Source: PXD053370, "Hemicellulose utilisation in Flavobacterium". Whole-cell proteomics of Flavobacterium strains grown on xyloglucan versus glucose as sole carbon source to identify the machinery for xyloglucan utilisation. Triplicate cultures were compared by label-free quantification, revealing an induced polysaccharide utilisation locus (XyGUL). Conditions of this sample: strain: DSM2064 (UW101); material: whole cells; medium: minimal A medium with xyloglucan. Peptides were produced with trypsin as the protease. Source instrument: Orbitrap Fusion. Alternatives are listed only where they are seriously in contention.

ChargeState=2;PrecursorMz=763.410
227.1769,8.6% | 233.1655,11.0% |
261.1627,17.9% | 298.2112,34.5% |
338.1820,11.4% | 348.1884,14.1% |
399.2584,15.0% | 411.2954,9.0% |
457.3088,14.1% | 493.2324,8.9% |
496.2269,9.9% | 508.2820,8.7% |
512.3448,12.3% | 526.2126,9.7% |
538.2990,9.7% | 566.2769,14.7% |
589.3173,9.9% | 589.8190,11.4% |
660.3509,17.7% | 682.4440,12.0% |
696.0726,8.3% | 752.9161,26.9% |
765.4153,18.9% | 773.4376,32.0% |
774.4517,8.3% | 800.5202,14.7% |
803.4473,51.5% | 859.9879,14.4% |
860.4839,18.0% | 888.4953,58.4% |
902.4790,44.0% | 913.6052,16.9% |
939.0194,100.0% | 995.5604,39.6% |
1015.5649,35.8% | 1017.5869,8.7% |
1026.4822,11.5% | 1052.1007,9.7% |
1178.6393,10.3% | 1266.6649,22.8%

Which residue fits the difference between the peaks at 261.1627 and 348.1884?
Difference 87.0257, in line with serine (S) (residue mass 87.0320).

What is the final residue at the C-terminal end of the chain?
Residue: lysine (K).

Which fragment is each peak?
233.1655: a2, 261.1627: b2, 348.1884: b3, 508.2820: y9^2, 589.3173: y5, 589.8190: y10^2, 660.3509: y6, 773.4376: y7, 902.4790: y8, 1015.5649: y9, 1178.6393: y10

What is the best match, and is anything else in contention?
FLSYLELADDLVK [99%]